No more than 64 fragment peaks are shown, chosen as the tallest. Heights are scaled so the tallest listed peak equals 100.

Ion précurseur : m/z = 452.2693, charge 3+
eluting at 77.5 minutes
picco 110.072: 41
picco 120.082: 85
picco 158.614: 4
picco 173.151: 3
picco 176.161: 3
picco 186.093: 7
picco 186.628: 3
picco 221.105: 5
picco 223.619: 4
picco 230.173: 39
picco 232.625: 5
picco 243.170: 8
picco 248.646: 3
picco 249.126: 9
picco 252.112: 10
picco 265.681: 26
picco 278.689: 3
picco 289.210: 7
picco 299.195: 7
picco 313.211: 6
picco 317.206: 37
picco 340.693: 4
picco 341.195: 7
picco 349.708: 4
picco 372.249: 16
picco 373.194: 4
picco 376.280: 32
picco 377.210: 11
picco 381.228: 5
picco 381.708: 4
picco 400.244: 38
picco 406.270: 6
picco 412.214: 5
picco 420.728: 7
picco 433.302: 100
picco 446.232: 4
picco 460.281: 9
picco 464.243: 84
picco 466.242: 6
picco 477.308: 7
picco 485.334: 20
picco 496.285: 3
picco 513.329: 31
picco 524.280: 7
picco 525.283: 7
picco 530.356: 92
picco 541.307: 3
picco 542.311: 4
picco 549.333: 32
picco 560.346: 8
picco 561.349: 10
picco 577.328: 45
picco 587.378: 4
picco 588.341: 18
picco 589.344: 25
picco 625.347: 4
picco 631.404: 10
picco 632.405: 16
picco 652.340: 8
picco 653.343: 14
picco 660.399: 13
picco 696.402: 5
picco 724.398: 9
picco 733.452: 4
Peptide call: (tmt)-SM(ox)LFTPGK(tmt) (prob. 99%)
Formula: C56[13C]8H105N11[15N]2O16S
Monoisotopic mass: 1353.7732 Da
Precursor error: +9.5 ppm
Share of listed intensity explained: 66%
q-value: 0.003
From protein: Methylenetetrahydrofolate reductase (Dhaf_0077, B8FY41)
Protein's organism: Desulfitobacterium hafniense
Measured neutral mass: 1353.786 Da
Fragment assignments: 376.280: y1; 433.302: y2; 530.356: y3; 265.681: y3^2; 631.404: y4; 317.206: b1; 464.243: b2; 577.328: b3; 724.398: b4; 513.329: y3-NH3; 381.228: y5-NH3^2; 400.244: b2-CH4SO; 446.232: b2-H2O; 660.399: b4-CH4SO; 289.210: a1; 549.333: a3; 696.402: a4; 249.126: internal-FT; 120.082: immonium F; 230.173: whole tag

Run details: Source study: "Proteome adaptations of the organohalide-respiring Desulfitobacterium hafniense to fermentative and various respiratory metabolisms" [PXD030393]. The sample was prepared from Desulfitobacterium hafniense DCB-2. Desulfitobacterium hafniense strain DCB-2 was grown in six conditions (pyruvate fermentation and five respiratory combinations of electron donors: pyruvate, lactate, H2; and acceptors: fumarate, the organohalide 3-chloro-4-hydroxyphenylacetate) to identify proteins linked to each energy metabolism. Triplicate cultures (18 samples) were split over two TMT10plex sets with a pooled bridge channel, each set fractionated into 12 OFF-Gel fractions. Recorded for this sample: strain: DCB-2; material: cells; extract: OFF-Gel peptide fraction; fraction: 12. Proteins were cut into peptides with trypsin. Instrument: Orbitrap Fusion Lumos, HCD.